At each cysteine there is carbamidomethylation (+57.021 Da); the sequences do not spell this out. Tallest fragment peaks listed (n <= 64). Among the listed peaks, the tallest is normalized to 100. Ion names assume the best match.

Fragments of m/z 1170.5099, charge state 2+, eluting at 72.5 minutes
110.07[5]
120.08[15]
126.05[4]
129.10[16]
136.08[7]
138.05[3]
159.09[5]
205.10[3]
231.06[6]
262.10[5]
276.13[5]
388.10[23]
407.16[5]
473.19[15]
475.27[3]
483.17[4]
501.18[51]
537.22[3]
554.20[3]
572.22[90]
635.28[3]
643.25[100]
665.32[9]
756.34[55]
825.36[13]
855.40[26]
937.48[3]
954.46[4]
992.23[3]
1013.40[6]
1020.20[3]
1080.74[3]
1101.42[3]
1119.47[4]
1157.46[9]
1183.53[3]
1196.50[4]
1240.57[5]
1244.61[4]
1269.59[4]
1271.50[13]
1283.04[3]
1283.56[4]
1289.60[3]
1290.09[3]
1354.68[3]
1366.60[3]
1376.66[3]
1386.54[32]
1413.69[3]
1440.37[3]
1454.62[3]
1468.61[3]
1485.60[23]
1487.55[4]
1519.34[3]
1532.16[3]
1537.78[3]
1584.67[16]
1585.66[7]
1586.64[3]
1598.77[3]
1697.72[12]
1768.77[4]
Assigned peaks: imm(F) 120.08 | internal GF 205.10 | internal DD 231.06 | y3 262.10 | internal AGF 276.13 | b3 388.10 | a4 473.19 | b4-H2O 483.17 | b4 501.18 | y6 537.22 | b5-H2O 554.20 | b5 572.22 | b6 643.25 | y7 665.32 | b7 756.34 | y8 825.36 | b8 855.40 | b9 954.46 | y10 1013.40 | y12 1157.46 | b11 1183.53 | b12 1240.57 | y13 1271.50 | b14-H2O 1366.60 | y14 1386.54 | y15-NH3 1468.61 | y15 1485.60 | y16 1584.67 | y17 1697.72 | y18 1768.77
Candidates:
1. (ac)-DDDIAALVVDNGSGMCKAGFAGD	0.99
PTMs: acetylation on the N-terminus
Molecular formula: C96H150N26O38S2
Precursor error: +0.3 ppm
Share of listed intensity explained: 80%
Cleavages seen: 15 of 22
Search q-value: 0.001
Protein: Actin, cytoplasmic 1 (ACTB, P60709)
Residues: 2-24
Species: Homo sapiens

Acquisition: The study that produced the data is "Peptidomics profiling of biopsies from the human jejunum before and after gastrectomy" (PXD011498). This sample is of Homo sapiens origin. The sample: material: jejunum biopsy tissue; extract: peptides, guanidine HCl homogenate, acetonitrile precipitation, HLB solid phase extraction, reduced and alkylated. The spectra come from peptides that were not subjected to protease digestion. The peptides were measured on Q Exactive.